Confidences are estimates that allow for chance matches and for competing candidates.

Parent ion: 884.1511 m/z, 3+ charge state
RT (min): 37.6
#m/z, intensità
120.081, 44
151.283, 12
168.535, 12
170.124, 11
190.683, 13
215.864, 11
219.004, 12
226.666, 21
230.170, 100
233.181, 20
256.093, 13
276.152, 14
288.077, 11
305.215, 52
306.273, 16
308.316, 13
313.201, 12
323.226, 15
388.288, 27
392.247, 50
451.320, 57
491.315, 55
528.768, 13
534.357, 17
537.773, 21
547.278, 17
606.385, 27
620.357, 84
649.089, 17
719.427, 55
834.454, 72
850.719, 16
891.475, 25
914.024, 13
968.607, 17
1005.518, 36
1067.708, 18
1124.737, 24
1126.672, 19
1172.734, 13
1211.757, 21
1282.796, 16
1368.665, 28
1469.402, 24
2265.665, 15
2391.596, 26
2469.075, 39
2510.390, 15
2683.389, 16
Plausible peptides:
1. [TMTpro]-SVEVDGNSFEASGPSK[TMTpro]K[TMTpro]: 0.99
Mods: a TMTpro tag on the N-terminus, a TMTpro tag on K16 and a TMTpro tag on K17 | Molecular formula: C97[13C]21H191N23[15N]6O38 | Monoisotopic mass: 2649.4431 Da | Intensity explained: 53% | Bond coverage: 12 of 16 | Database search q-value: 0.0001 | Protein's organism: Homo sapiens | Observed mass: 2649.431 Da | Termini: one end was not made by the enzyme
Fragment ions:
451.32: y1
1067.71: y4
534.36: y4 2+
1124.74: y5
1211.76: y6
606.39: y6 2+
1282.80: y7
392.25: b1
491.32: b2
620.36: b3
719.43: b4
834.45: b5
891.48: b6
1005.52: b7
1368.67: b10
120.08: Imm-F
305.22: cleaved tag

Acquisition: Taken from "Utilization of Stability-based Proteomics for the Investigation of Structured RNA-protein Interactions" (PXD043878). The sample comes from Homo sapiens. Digested with trypsin. The measurements used Orbitrap Exploris 480 as the mass spectrometer and HCD for fragmentation.